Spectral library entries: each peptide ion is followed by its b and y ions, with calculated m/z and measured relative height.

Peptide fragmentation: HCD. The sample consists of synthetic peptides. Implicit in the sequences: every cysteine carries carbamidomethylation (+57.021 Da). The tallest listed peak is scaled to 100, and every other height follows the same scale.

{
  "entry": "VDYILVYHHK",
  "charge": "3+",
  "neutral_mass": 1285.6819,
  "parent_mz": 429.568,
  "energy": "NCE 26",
  "msms": [[909.531, 20, "y7"], [796.446, 100, "y6"], [683.362, 65, "y5"], [604.334, 6, "b5"], [594.314, 52, "y9++"], [584.294, 58, "y4"], [536.801, 27, "y8++"], [491.250, 6, "b4"], [455.269, 27, "y7++"], [421.231, 21, "y3"], [398.727, 23, "y6++"], [378.166, 9, "b3"], [342.185, 6, "y5++"], [292.651, 4, "y4++"], [284.172, 34, "y2"], [215.103, 35, "b2"], [147.113, 7, "y1"]]
}

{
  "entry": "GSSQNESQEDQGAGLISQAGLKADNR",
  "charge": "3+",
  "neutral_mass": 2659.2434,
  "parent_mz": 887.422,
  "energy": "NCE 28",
  "msms": [[1470.802, 5, "y15"], [1413.781, 3, "y14"], [1342.744, 8, "y13"], [1172.638, 17, "y11"], [1151.057, 37, "y22++"], [1094.035, 32, "y21++"], [1059.554, 38, "y10"], [1029.514, 100, "y20++"], [985.998, 34, "y19++"], [972.522, 10, "y9"], [947.370, 4, "b9"], [921.969, 53, "y18++"], [857.448, 46, "y17++"], [844.464, 22, "y8"], [818.328, 3, "b8"], [799.934, 33, "y16++"], [773.426, 25, "y7"], [735.905, 44, "y15++"], [707.394, 11, "y14++"], [690.269, 7, "b7"], [671.875, 30, "y13++"], [643.365, 6, "y12++"], [603.237, 21, "b6"], [586.823, 21, "y11++"], [530.281, 38, "y10++"], [486.765, 6, "y9++"], [475.226, 20, "y4"], [474.194, 14, "b5"], [422.735, 9, "y8++"], [404.189, 8, "y3"], [387.217, 6, "y7++"], [360.151, 12, "b4"], [289.162, 72, "y2"], [232.093, 7, "b3"], [175.119, 7, "y1"], [145.061, 11, "b2"]]
}

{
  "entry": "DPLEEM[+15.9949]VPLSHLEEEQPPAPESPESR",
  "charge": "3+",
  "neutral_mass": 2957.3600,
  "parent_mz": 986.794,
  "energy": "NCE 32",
  "msms": [[1892.858, 5, "b16"], [1581.703, 3, "y14"], [1452.660, 3, "y13"], [1317.105, 3, "y23++"], [1252.584, 5, "y22++"], [1194.575, 5, "y11"], [1188.063, 3, "y21++"], [1114.545, 4, "y20++"], [1066.516, 100, "y10"], [1065.011, 10, "y19++"], [1040.497, 2, "b9"], [969.464, 51, "y9"], [946.933, 4, "b16++"], [882.903, 7, "b15++"], [872.411, 9, "y8"], [830.360, 17, "b7"], [818.382, 6, "b14++"], [801.374, 46, "y7"], [731.292, 17, "b6"], [584.256, 10, "b5"], [575.278, 18, "y5"], [533.762, 96, "y10++"], [488.246, 8, "y4"], [485.235, 8, "y9++"], [455.214, 17, "b4"], [401.190, 13, "y7++"], [326.171, 17, "b3"], [262.151, 12, "y2"], [213.087, 17, "b2"], [175.119, 10, "y1"]]
}

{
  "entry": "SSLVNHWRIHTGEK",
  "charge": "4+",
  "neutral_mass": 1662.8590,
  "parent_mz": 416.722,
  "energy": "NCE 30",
  "msms": [[1026.548, 10, "y8"], [840.469, 5, "y7"], [745.405, 3, "y12++"], [694.863, 7, "b12++"], [688.863, 79, "y11++"], [684.367, 7, "y6"], [666.352, 3, "b11++"], [639.329, 100, "y10++"], [582.307, 52, "y9++"], [571.283, 8, "y5"], [526.283, 14, "y13+++"], [513.778, 39, "y8++"], [501.267, 2, "b5"], [497.272, 45, "y12+++"], [459.578, 43, "y11+++"], [434.225, 23, "y4"], [426.555, 23, "y10+++"], [420.738, 10, "y7++"], [388.540, 13, "y9+++"], [342.687, 1, "y6++"], [333.177, 19, "y3"], [288.155, 2, "b3"], [286.145, 2, "y5++"], [276.155, 4, "y2"], [217.616, 2, "y4++"], [175.071, 29, "b2"], [147.113, 30, "y1"]]
}

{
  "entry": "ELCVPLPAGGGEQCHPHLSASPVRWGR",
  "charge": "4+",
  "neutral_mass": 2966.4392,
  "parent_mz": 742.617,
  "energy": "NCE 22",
  "msms": [[1233.614, 1, "y23++"], [1128.546, 10, "y21++"], [1080.019, 1, "y20++"], [1044.501, 1, "y19++"], [1015.990, 1, "y18++"], [909.111, 1, "y25+++"], [894.447, 1, "y15++"], [855.768, 8, "y24+++"], [822.745, 100, "y23+++"], [809.423, 1, "b7"], [790.394, 5, "y22+++"], [752.700, 97, "y21+++"], [720.349, 1, "y20+++"], [712.370, 3, "b6"], [696.670, 5, "y19+++"], [681.873, 2, "y12++"], [599.286, 1, "b5"], [508.275, 1, "y9++"], [502.233, 22, "b4"], [403.165, 30, "b3"], [310.175, 1, "y8+++"], [243.134, 4, "b2"], [175.119, 1, "y1"]]
}

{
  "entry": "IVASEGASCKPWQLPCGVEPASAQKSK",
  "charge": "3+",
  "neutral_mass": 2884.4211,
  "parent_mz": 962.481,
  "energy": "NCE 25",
  "msms": [[1527.762, 24, "b14"], [1471.757, 6, "y14"], [1414.678, 7, "b13"], [1386.676, 3, "y26++"], [1358.673, 71, "y13"], [1337.142, 36, "y25++"], [1301.623, 18, "y24++"], [1286.620, 5, "b12"], [1262.602, 3, "b24++"], [1261.620, 6, "y12"], [1258.107, 11, "y23++"], [1193.586, 32, "y22++"], [1165.075, 6, "y21++"], [1129.556, 18, "y20++"], [1101.590, 11, "y11"], [1086.040, 14, "y19++"], [1044.568, 4, "y10"], [1035.493, 3, "b19++"], [1006.025, 6, "y18++"], [1003.488, 5, "b10"], [970.971, 4, "b18++"], [945.500, 21, "y9"], [941.978, 17, "y17++"], [893.451, 3, "y16++"], [892.927, 2, "b16++"], [875.393, 3, "b9"], [816.457, 44, "y8"], [812.911, 2, "b15++"], [800.412, 2, "y15++"], [764.385, 20, "b14++"], [736.382, 22, "y14++"], [719.405, 3, "y7"], [715.362, 3, "b8"], [707.843, 26, "b13++"], [679.840, 100, "y13++"], [648.367, 4, "y6"], [643.814, 2, "b12++"], [631.314, 2, "y12++"], [628.330, 9, "b7"], [561.336, 4, "y5"], [557.293, 3, "b6"], [551.299, 2, "y11++"], [500.271, 8, "b5"], [490.298, 4, "y4"], [408.732, 5, "y8++"], [371.229, 6, "b4"], [362.240, 3, "y3"], [284.197, 17, "b3"], [234.145, 4, "y2"], [213.160, 40, "b2"]]
}

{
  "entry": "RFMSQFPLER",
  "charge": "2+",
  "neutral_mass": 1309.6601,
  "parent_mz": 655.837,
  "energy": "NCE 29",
  "msms": [[1154.566, 40, "y9"], [1136.556, 79, "b9"], [1007.513, 25, "b8"], [1007.498, 25, "y8"], [876.457, 17, "y7"], [797.376, 65, "b6"], [650.308, 18, "b5"], [514.298, 6, "y4"], [175.119, 100, "y1"]]
}

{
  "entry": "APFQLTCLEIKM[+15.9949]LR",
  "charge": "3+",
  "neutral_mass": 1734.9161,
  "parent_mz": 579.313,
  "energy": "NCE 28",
  "msms": [[1292.707, 2, "y10"], [1179.622, 4, "y9"], [1173.597, 1, "b10"], [1078.575, 3, "y8"], [1060.513, 2, "b9"], [931.471, 2, "b8"], [918.544, 5, "y7"], [832.947, 8, "y13++"], [818.387, 6, "b7"], [805.460, 10, "y6"], [784.420, 100, "y12++"], [710.886, 58, "y11++"], [676.417, 9, "y5"], [658.356, 2, "b6"], [646.857, 62, "y10++"], [590.315, 42, "y9++"], [563.333, 12, "y4"], [557.308, 5, "b5"], [539.791, 9, "y8++"], [444.224, 7, "b4"], [435.238, 5, "y3"], [338.712, 9, "y5++"], [316.166, 8, "b3"], [282.170, 2, "y4++"], [175.119, 3, "y1"], [169.097, 27, "b2"]]
}

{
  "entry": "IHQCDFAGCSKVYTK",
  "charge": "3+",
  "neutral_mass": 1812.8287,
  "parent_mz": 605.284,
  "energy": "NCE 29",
  "msms": [[1013.508, 27, "y9"], [942.471, 60, "y8"], [885.450, 17, "y7"], [850.880, 53, "y14++"], [834.369, 20, "b14++"], [801.335, 43, "b6"], [783.845, 14, "b13++"], [782.350, 77, "y13++"], [725.419, 20, "y6"], [718.321, 42, "y12++"], [654.266, 46, "b5"], [638.306, 21, "y11++"], [580.792, 20, "y10++"], [539.240, 11, "b4"], [510.292, 18, "y4"], [507.258, 18, "y9++"], [471.739, 21, "y8++"], [443.229, 14, "y7++"], [411.224, 30, "y3"], [379.209, 18, "b3"], [251.150, 100, "b2"], [248.160, 20, "y2"], [147.113, 85, "y1"]]
}

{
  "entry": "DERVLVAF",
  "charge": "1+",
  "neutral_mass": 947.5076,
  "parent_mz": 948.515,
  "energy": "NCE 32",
  "msms": [[833.488, 100, "y7"], [783.436, 12, "b7"], [712.399, 11, "b6"], [704.445, 18, "y6"], [613.330, 8, "b5"], [500.246, 5, "b4"], [449.276, 1, "y4"], [401.178, 19, "b3"], [336.192, 1, "y3"], [245.077, 7, "b2"], [166.086, 1, "y1"]]
}

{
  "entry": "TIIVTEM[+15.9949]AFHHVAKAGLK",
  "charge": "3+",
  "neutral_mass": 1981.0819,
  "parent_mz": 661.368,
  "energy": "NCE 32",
  "msms": [[1107.642, 4, "y10"], [960.574, 12, "y9"], [884.482, 97, "y16++"], [827.940, 67, "y15++"], [823.515, 17, "y8"], [778.406, 80, "y14++"], [727.882, 15, "y13++"], [686.456, 8, "y7"], [663.361, 11, "y12++"], [589.843, 3, "y11++"], [587.388, 13, "y6"], [516.350, 3, "y5"], [412.261, 2, "y8++"], [388.255, 9, "y4"], [328.223, 27, "b3"], [317.218, 9, "y3"], [260.197, 20, "y2"], [215.139, 100, "b2"], [147.113, 24, "y1"]]
}

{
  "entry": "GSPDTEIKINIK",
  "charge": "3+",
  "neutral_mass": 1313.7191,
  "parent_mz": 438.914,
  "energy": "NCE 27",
  "msms": [[1073.620, 2, "y9"], [958.593, 5, "y8"], [857.545, 2, "y7"], [728.503, 7, "y6"], [615.419, 9, "y5"], [585.840, 100, "y10++"], [537.314, 26, "y9++"], [487.324, 10, "y4"], [479.800, 18, "y8++"], [374.240, 7, "y3"], [364.755, 15, "y6++"], [308.213, 2, "y5++"], [260.197, 7, "y2"], [244.166, 1, "y4++"], [147.113, 22, "y1"], [145.061, 26, "b2"]]
}

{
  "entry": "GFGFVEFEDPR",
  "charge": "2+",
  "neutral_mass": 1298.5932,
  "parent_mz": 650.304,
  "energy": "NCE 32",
  "msms": [[1095.510, 6, "y9"], [1038.489, 2, "y8"], [1028.436, 1, "b9"], [913.409, 1, "b8"], [891.421, 13, "y7"], [792.352, 15, "y6"], [784.366, 1, "b7"], [663.310, 8, "y5"], [637.298, 1, "b6"], [516.241, 2, "y4"], [508.255, 1, "b5"], [446.214, 1, "y7++"], [409.187, 4, "b4"], [387.199, 1, "y3"], [332.158, 1, "y5++"], [272.172, 100, "y2"], [262.119, 16, "b3"], [205.097, 14, "b2"], [175.119, 4, "y1"]]
}

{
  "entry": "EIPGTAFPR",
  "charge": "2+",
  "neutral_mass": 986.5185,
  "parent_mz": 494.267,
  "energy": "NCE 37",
  "msms": [[745.399, 77, "y7"], [648.346, 100, "y6"], [591.325, 31, "y5"], [490.277, 22, "y4"], [419.240, 16, "y3"], [373.203, 27, "y7++"], [272.172, 31, "y2"], [243.134, 8, "b2"], [175.119, 37, "y1"]]
}